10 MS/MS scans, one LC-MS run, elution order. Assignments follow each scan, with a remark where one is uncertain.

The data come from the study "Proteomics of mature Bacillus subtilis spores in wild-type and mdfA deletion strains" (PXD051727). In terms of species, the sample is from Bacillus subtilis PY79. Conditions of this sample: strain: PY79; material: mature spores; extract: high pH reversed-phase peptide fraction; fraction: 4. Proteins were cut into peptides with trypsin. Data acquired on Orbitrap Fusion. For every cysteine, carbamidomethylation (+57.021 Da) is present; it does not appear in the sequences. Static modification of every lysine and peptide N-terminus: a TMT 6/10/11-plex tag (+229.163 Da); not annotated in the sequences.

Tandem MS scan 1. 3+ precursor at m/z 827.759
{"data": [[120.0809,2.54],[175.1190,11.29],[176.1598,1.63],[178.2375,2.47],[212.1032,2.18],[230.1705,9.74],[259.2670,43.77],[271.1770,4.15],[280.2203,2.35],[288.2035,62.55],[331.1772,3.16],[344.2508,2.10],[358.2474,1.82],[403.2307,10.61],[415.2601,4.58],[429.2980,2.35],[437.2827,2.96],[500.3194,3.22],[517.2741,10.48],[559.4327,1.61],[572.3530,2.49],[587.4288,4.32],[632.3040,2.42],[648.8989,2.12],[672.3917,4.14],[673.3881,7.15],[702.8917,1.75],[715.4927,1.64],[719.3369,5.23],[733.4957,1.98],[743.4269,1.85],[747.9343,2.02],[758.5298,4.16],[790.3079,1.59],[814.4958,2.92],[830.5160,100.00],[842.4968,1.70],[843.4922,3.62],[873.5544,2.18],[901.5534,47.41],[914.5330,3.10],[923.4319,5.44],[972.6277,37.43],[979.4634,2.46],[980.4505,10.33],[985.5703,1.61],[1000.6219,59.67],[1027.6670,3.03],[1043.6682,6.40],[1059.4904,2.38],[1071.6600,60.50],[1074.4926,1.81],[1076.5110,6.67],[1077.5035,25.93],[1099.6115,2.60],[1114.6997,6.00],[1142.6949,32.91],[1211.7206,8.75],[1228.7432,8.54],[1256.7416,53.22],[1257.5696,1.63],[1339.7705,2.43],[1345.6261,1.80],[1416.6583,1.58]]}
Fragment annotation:
175.1190: y1
288.2035: y2
403.2307: y3
517.2741: y4
632.3040: y5
719.3369: y6
923.4319: y8
980.4505: y9
1077.5035: y10
587.4288: b1
715.4927: b2
358.2474: b2 2+
830.5160: b3
901.5534: b4
1000.6219: b5
1071.6600: b6
1142.6949: b7
1256.7416: b8
271.1770: y2-NH3
1059.4904: y10-H2O
1345.6261: y13-CH4SO
1416.6583: y14-CH4SO
1339.7705: b9-CH4SO
559.4327: a1
873.5544: a4
972.6277: a5
1043.6682: a6
1114.6997: a7
1228.7432: a8
212.1032: int. PGG
120.0809: imm. F
230.1705: tag ion
Putative peptide: KQDAVAANM[Oxidation]PGGFSN[Deamidated]NDIR at M+1 [90%]
Modified residues: oxidation on M9 and deamidation on N15
Taxon: Bacillus subtilis

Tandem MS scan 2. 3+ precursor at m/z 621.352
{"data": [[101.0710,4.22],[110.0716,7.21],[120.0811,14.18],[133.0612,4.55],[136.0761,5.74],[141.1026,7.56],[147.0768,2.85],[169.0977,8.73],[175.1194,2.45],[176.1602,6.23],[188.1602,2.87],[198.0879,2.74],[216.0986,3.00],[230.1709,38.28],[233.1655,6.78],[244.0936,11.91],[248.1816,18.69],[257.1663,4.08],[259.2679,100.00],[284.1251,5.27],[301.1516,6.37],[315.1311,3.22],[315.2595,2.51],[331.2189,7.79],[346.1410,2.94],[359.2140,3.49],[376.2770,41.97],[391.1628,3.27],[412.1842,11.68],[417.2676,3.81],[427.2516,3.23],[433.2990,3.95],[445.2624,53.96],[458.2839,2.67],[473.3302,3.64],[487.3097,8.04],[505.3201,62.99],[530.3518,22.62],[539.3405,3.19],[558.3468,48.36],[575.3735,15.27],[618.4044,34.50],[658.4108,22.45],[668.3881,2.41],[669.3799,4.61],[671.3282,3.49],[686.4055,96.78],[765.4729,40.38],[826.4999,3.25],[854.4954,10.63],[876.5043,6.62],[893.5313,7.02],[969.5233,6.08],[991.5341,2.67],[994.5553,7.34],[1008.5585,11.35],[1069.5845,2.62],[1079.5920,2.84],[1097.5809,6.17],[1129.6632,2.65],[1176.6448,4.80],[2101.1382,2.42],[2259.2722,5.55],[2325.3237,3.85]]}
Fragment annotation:
376.2770: y1
505.3201: y2
618.4044: y3
765.4729: y4
893.5313: y5
1008.5585: y6
1079.5920: y7
1176.6448: y8
331.2189: b1
445.2624: b2
558.3468: b3
686.4055: b4
854.4954: b6
969.5233: b7
1097.5809: b8
487.3097: y2-H2O
876.5043: y5-NH3
991.5341: y6-NH3
427.2516: b2-H2O
668.3881: b4-H2O
669.3799: b4-NH3
417.2676: a2
530.3518: a3
658.4108: a4
826.4999: a6
1069.5845: a8
141.1026: int. PA-CO
169.0977: int. PA
216.0986: int. N[Deamidated]Q-CO
244.0936: int. N[Deamidated]Q
284.1251: int. PAN[Deamidated]
315.1311: int. AN[Deamidated]Q
391.1628: int. N[Deamidated]QF
412.1842: int. QPAN[Deamidated]
101.0710: imm. Q
120.0811: imm. F
230.1709: tag ion
Putative peptide: TNLQPAN[Deamidated]QFIEK [99%]
Modified residues: deamidation on N7
Taxon: Bacillus subtilis

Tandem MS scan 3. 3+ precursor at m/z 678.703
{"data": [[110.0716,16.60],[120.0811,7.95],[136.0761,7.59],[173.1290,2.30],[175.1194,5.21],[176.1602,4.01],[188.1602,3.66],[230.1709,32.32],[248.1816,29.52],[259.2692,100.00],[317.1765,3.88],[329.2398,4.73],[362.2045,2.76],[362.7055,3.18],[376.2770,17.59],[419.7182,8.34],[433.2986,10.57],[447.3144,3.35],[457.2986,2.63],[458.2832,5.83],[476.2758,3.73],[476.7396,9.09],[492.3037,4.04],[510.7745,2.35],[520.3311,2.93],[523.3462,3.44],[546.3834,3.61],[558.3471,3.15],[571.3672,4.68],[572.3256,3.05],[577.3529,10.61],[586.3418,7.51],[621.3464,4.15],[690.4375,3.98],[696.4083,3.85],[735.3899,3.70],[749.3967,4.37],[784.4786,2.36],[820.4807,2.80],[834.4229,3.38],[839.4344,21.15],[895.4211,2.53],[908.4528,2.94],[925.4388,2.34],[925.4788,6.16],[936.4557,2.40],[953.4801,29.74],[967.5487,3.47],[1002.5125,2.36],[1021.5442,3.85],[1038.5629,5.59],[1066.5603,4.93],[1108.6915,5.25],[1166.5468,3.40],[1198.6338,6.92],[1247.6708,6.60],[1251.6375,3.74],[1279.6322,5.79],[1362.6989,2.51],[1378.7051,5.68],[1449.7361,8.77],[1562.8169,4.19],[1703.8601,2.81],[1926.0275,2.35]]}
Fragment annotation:
376.2770: y1
433.2986: y2
520.3311: y3
577.3529: y4
690.4375: y5
457.2986: b2
586.3418: b3
362.2045: b4 2+
419.7182: b5 2+
476.7396: b6 2+
558.3471: a3
110.0716: imm. H
120.0811: imm. F
230.1709: tag ion
362.7055: b4 2+ 13C
Putative peptide: LNEHDNIFEIGSGK at M+3 [99%]
Modified residues: only the fixed ones
Taxon: Bacillus subtilis

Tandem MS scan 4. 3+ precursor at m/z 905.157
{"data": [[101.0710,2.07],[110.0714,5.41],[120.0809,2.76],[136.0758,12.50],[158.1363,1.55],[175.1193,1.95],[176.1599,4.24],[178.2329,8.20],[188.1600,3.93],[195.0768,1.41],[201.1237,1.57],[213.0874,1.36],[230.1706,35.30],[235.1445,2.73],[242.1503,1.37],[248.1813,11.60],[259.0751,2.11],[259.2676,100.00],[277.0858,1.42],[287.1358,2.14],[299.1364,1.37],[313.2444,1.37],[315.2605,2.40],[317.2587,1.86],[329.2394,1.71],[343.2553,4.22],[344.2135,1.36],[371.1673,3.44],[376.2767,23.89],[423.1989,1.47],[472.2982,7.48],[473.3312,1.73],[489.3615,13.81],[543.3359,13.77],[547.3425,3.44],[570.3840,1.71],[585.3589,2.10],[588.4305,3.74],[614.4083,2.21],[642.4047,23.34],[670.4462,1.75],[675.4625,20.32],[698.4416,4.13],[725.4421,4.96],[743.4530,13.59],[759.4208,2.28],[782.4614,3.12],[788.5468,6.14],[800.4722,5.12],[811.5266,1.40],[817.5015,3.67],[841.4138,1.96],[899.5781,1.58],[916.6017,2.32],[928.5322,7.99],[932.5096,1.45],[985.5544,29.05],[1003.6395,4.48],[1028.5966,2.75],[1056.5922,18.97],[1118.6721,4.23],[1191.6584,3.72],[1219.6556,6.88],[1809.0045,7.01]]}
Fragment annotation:
376.2767: y1
489.3615: y2
588.4305: y3
675.4625: y4
788.5468: y5
916.6017: y6
1003.6395: y7
1118.6721: y8
343.2553: b1
472.2982: b2
543.3359: b3
642.4047: b4
743.4530: b5
800.4722: b6
928.5322: b7
985.5544: b8
1056.5922: b9
1219.6556: b10
899.5781: y6-NH3
725.4421: b5-H2O
782.4614: b6-H2O
315.2605: a1
614.4083: a4
1028.5966: a9
1191.6584: a10
201.1237: int. VT
242.1503: int. QI
259.0751: int. EM[Oxidation]-H2O
277.0858: int. EM[Oxidation]
287.1358: int. TGQ
101.0710: imm. Q
136.0758: imm. Y
230.1706: tag ion
Putative peptide: IEAVTGQGAYVEM[Oxidation]N[Deamidated]SQISVLK at M+1 [90%]
Modified residues: oxidation on M13 and deamidation on N14
Taxon: Bacillus subtilis

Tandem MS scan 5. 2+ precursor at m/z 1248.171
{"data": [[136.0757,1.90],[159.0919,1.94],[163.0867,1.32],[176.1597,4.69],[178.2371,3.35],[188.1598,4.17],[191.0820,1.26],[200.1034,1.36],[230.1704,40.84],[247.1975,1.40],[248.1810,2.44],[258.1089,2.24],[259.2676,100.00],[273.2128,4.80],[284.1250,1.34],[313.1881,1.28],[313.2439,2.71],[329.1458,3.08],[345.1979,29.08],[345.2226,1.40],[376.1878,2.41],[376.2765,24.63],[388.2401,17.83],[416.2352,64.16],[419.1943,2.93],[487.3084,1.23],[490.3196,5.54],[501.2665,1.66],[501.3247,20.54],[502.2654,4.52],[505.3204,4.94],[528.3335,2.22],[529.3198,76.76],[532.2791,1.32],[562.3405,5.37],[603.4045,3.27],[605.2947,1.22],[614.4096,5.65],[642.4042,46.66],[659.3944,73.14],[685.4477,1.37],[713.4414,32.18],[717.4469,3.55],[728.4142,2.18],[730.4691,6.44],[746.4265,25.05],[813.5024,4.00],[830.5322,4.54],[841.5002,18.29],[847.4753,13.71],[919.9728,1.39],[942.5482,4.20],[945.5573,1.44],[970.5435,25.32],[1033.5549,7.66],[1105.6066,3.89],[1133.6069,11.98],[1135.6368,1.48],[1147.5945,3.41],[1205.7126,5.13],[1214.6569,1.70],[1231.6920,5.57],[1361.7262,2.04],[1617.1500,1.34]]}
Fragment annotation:
376.2765: y1
505.3204: y2
562.3405: y3
659.3944: y4
746.4265: y5
847.4753: y6
1033.5549: y7
1147.5945: y8
1361.7262: y10
345.1979: b1
416.2352: b2
529.3198: b3
642.4042: b4
713.4414: b5
841.5002: b6
970.5435: b7
1133.6069: b8
487.3084: y2-H2O
728.4142: y5-H2O
388.2401: a2
501.3247: a3
614.4096: a4
685.4477: a5
813.5024: a6
942.5482: a7
1105.6066: a8
200.1034: int. AQ
258.1089: int. QE
284.1250: int. PGE
313.1881: int. IAQ
329.1458: int. AQE
136.0757: imm. Y
159.0919: imm. W
230.1704: tag ion
Putative peptide: DAIIAQEYLTNWTSPGEK at M+1 [99%]
Modified residues: only the fixed ones
Taxon: Bacillus subtilis

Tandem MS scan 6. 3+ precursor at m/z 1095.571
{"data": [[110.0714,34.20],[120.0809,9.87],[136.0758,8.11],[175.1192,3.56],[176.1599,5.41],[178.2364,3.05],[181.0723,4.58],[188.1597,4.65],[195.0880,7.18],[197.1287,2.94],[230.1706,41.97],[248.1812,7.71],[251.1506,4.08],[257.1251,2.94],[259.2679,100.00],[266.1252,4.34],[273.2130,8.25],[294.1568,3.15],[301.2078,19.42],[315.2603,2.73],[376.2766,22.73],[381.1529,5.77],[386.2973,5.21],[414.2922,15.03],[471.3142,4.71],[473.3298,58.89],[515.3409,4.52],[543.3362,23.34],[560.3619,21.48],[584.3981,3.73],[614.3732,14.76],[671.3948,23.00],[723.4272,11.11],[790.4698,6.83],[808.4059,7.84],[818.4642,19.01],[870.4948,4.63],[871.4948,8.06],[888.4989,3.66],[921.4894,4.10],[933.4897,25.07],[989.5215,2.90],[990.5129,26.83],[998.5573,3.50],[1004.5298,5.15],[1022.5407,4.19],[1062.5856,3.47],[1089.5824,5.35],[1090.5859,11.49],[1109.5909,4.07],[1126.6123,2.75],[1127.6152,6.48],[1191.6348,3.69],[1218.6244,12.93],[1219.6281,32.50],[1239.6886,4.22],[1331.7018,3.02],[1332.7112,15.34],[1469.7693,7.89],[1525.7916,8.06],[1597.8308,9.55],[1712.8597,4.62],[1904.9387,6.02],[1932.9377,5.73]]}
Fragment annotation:
376.2766: y1
473.3298: y2
560.3619: y3
723.4272: y4
870.4948: y5
998.5573: y6
1126.6123: y7
1239.6886: y8
301.2078: b1
414.2922: b2
543.3362: b3
614.3732: b4
671.3948: b5
818.4642: b6
933.4897: b7
990.5129: b8
1089.5824: b9
1218.6244: b10
1331.7018: b11
1525.7916: b13
1109.5909: y7-NH3
273.2130: a1
386.2973: a2
515.3409: a3
790.4698: a6
195.0880: int. HG
251.1506: int. IH
257.1251: int. QQ
266.1252: int. HGA
381.1529: int. HGAN[Deamidated]
110.0714: imm. H
120.0809: imm. F
136.0758: imm. Y
230.1706: tag ion
871.4948: y5 13C
1090.5859: b9 13C
1127.6152: y7 13C
1219.6281: b10 13C
1332.7112: b11 13C
Putative peptide: AIEAGFDGVEIHGAN[Deamidated]GYLIQQFYSPK at M+1 [90%]
Modified residues: deamidation on N15
Taxon: Bacillus subtilis

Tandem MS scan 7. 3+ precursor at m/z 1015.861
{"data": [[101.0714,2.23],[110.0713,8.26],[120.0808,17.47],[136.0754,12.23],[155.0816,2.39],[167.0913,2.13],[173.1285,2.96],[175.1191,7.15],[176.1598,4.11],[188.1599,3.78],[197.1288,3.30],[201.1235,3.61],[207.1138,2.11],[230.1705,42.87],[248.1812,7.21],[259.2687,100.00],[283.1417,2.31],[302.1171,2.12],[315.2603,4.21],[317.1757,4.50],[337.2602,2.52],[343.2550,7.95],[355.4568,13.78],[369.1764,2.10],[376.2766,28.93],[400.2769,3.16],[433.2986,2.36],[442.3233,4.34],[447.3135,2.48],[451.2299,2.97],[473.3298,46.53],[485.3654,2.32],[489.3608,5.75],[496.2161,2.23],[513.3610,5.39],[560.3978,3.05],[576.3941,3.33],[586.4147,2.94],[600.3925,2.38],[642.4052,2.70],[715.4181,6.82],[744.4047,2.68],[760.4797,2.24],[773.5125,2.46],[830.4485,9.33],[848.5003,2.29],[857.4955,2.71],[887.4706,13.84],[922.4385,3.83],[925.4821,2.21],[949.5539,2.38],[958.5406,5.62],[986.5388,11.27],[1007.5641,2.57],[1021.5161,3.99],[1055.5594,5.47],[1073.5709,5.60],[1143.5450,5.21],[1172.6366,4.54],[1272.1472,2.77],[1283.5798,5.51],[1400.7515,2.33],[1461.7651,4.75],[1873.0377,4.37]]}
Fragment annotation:
376.2766: y1
473.3298: y2
586.4147: y3
949.5539: y6
343.2550: b1
442.3233: b2
513.3610: b3
600.3925: b4
715.4181: b5
830.4485: b6
887.4706: b7
986.5388: b8
1073.5709: b9
1021.5161: y17-NH3 2+
1055.5594: b9-H2O
315.2603: a1
485.3654: a3
958.5406: a8
120.0808: imm. F
230.1705: tag ion
Putative peptide: IVASDDGVSFTGSDSDISIESFIPK at M+1 [99%]
Modified residues: only the fixed ones
Taxon: Bacillus subtilis

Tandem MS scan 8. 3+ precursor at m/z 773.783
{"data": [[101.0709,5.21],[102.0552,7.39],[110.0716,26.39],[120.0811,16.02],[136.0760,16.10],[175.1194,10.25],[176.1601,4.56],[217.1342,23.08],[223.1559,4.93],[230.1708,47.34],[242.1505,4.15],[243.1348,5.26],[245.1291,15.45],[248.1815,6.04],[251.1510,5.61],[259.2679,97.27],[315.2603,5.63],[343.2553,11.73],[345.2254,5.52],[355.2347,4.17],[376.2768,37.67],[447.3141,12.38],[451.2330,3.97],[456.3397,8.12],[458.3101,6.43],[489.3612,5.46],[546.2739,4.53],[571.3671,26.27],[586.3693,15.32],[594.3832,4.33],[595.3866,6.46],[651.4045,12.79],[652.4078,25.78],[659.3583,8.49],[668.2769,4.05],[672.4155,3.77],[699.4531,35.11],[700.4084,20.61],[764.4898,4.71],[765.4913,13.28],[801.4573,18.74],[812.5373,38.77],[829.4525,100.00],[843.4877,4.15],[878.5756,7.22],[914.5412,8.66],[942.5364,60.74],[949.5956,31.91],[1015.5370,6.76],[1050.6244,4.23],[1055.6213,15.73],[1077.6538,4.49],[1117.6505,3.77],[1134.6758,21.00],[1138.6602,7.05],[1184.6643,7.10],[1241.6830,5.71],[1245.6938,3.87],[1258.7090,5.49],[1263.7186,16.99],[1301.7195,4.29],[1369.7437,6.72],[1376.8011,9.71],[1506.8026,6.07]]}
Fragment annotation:
175.1194: y1
345.2254: y3
458.3101: y4
586.3693: y5
699.4531: y6
812.5373: y7
949.5956: y8
1077.6538: y9
1134.6758: y10
1263.7186: y11
1376.8011: y12
343.2553: b1
456.3397: b2
571.3671: b3
700.4084: b4
829.4525: b5
942.5364: b6
1055.6213: b7
1184.6643: b8
1241.6830: b9
1369.7437: b10
1506.8026: b11
1117.6505: y10-NH3
801.4573: y14-NH3 2+
315.2603: a1
672.4155: a4
914.5412: a6
223.1559: int. HL-CO
242.1505: int. IQ
243.1348: int. EI
251.1510: int. HL
355.2347: int. LIQ
101.0709: imm. Q
102.0552: imm. E
110.0716: imm. H
230.1708: tag ion
Putative peptide: LLDEEIIEGQHLIQLGIR at M+1 [99%]
Modified residues: only the fixed ones
Taxon: Bacillus subtilis

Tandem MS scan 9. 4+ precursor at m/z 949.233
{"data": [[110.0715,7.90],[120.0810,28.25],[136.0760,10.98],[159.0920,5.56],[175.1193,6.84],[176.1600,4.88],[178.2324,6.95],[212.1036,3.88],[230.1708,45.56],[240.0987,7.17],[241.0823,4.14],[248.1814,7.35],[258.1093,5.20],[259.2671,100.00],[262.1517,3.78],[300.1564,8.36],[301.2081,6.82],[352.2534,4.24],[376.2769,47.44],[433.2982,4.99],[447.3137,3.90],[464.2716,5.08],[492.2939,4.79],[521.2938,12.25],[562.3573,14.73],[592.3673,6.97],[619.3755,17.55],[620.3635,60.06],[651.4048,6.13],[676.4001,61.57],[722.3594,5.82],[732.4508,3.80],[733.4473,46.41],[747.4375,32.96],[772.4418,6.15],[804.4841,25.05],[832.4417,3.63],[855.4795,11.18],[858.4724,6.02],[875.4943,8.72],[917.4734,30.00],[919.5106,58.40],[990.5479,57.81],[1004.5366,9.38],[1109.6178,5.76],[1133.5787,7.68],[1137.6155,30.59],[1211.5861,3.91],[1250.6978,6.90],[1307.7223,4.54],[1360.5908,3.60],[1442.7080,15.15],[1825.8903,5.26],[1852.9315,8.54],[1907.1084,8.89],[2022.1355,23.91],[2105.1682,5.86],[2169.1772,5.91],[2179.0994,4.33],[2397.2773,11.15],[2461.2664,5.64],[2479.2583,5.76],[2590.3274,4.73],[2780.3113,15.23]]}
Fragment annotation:
376.2769: y1
562.3573: y2
619.3755: y3
676.4001: y4
747.4375: y5
875.4943: y6
1004.5366: y7
1133.5787: y8
301.2081: b1
464.2716: b2
521.2938: b3
620.3635: b4
733.4473: b5
804.4841: b6
919.5106: b7
990.5479: b8
1137.6155: b9
1250.6978: b10
1307.7223: b11
1907.1084: b14
2022.1355: b15
2169.1772: b16
2461.2664: b18
2590.3274: b19
858.4724: y6-NH3
2105.1682: b16-CH4SO
2397.2773: b18-CH4SO
592.3673: a4
1109.6178: a9
240.0987: int. EQ-H2O
258.1093: int. EQ
300.1564: int. IAD
120.0810: imm. F
136.0760: imm. Y
159.0920: imm. W
230.1708: tag ion
Putative peptide: AYGVIADAFIGIEKDM[Oxidation]YEQ[Deamidated]AEEQAGGWK [60%]; else AYGVIADAFIGIEKDM[Oxidation]YEQAEEQAGGWK at M+1 [30%]
Deamidation and a 13C precursor both add about 1 Da.
Taxon: Bacillus subtilis

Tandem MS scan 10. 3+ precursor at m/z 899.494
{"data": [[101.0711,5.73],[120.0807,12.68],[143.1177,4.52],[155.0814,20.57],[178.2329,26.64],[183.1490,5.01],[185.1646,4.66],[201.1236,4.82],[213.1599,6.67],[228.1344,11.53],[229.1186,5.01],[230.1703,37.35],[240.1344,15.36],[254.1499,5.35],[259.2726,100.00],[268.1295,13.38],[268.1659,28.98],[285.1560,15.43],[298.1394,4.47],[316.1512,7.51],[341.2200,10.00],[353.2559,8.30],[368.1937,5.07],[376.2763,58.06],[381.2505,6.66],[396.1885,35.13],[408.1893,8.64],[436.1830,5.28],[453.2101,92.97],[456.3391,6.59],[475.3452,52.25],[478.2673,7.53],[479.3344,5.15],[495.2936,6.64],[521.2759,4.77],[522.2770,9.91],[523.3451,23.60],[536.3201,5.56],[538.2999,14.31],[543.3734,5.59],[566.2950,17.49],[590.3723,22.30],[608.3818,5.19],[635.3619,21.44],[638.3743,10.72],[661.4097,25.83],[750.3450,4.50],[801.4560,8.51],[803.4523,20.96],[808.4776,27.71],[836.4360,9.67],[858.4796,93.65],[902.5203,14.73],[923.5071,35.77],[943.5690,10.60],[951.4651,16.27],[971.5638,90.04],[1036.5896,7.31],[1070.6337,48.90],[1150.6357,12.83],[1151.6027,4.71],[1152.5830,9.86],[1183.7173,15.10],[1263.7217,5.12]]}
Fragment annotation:
376.2763: y1
523.3451: y2
638.3743: y3
456.3391: b2
543.3734: b3
801.4560: b5
858.4796: b6
971.5638: b7
1070.6337: b8
1183.7173: b9
836.4360: y5-CH4SO
951.4651: y6-CH4SO
943.5690: a7
298.1394: int. SID-H2O
316.1512: int. SID
120.0807: imm. F
230.1703: tag ion
Putative peptide: ILSEEGLVIVVVSIDM[Oxidation]DDFK at M+1 [90%]
Modified residues: oxidation on M16
Taxon: Bacillus subtilis